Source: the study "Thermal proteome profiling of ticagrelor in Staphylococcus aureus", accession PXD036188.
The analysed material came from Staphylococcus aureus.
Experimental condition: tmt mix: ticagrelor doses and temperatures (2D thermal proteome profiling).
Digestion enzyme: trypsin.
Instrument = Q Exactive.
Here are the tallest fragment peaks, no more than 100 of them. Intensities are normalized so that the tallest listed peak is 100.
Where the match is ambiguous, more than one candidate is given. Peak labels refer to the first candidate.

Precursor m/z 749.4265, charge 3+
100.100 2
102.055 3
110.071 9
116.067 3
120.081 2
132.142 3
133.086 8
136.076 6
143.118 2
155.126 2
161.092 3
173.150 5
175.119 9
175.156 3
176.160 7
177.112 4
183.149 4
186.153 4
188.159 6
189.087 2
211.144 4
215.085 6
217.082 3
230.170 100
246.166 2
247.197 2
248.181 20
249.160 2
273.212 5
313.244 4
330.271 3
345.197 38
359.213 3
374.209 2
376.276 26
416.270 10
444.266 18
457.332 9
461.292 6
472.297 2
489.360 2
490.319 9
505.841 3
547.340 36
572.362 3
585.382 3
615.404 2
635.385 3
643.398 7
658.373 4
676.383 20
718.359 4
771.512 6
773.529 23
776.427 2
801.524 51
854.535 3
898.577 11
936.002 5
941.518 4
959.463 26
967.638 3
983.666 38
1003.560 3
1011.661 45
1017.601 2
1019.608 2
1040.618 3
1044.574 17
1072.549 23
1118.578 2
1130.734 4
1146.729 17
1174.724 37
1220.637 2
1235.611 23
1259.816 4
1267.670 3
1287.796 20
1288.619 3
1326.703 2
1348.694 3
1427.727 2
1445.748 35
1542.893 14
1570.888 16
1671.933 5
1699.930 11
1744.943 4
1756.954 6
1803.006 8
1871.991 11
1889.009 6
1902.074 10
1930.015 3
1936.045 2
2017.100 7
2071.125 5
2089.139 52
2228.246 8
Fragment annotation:
* 376.276 = y1
* 490.319 = y2
* 547.340 = y3
* 676.383 = y4
* 959.463 = y7
* 1072.549 = y8
* 1235.611 = y9
* 1348.694 = y10
* 1445.748 = y11
* 1803.006 = y12
* 1902.074 = y13
* 345.197 = b1
* 444.266 = b2
* 801.524 = b3
* 898.577 = b4
* 1011.661 = b5
* 1174.724 = b6
* 1570.888 = b10
* 1699.930 = b11
* 1756.954 = b12
* 936.002 = b13(2+)
* 658.373 = y4-H2O
* 1427.727 = y11-H2O
* 416.270 = a2
* 773.529 = a3
* 983.666 = a5
* 1146.729 = a6
* 1542.893 = a10
* 1671.933 = a11
* 183.149 = internal-PI-CO
* 211.144 = internal-PI
* 374.209 = internal-PIY
* 457.332 = internal-VK(tmt)
* 102.055 = imm(E)
* 136.076 = imm(Y)
* 230.170 = cleaved tag
Matches: {"(tmt)-DVK(tmt)PIYLN(-nh3)GEEGNK(tmt)": "70%"}
Neutral mass: 2245.258 Da